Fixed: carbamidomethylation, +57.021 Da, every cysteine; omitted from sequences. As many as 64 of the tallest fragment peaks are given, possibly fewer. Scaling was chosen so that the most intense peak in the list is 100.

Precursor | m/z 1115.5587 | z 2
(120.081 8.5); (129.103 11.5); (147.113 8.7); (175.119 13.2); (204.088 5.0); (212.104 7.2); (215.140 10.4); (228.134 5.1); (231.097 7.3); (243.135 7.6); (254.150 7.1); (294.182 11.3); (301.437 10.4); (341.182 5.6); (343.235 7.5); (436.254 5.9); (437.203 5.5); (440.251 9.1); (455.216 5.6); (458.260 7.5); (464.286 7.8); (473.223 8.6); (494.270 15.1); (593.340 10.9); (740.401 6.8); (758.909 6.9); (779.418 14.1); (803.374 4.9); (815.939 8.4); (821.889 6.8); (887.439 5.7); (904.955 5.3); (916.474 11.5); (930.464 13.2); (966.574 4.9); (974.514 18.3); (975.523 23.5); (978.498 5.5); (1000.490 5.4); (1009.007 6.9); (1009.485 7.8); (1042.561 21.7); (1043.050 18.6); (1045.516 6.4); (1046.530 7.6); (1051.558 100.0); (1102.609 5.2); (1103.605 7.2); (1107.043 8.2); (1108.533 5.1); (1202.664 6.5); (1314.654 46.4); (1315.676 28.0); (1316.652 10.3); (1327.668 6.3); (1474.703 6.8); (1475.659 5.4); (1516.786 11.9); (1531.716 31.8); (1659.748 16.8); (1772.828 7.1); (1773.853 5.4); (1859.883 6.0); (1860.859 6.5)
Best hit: ITGVSIQGCPTAEHWVTAFR
Estimated confidence: 99%
Next best: none found
Chemical formula: C99H152N28O29S; Monoisotopic mass: 2229.1001 Da; Explained intensity: 35%; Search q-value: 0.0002; Protein match: C-type mannose receptor 2 isoform X1 (LOC100537272, A0AC58IBQ2); Residues: 896-915; Species: Danio rerio; Residues whose order the peaks leave open: I1-T2, G3-V4, C9-A12, T17-F19
Peaks accounted for:
y1+ 175.119
y4+ 494.270
y5+ 593.340
y6+ 779.418
y7+ 916.474
y8+ 1045.516
y12+ 1474.703
y13+ 1531.716
y14+ 1659.748
y15+ 1772.828
y16+ 1859.883
y16++ 930.464
b2+ 215.140
b5+ 458.260
b13+ 1314.654
y14-NH3++ 821.889
b3-H2O+ 254.150
b5-H2O+ 440.251
precursor-NH3++ 1107.043
imm(F) 120.081

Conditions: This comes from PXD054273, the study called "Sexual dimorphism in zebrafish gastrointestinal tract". Origin (species): Danio rerio. The sample: material: gastrointestinal tract. Protease for the digest: trypsin. The instrument in this experiment was Q Exactive HF; ions were fragmented by HCD.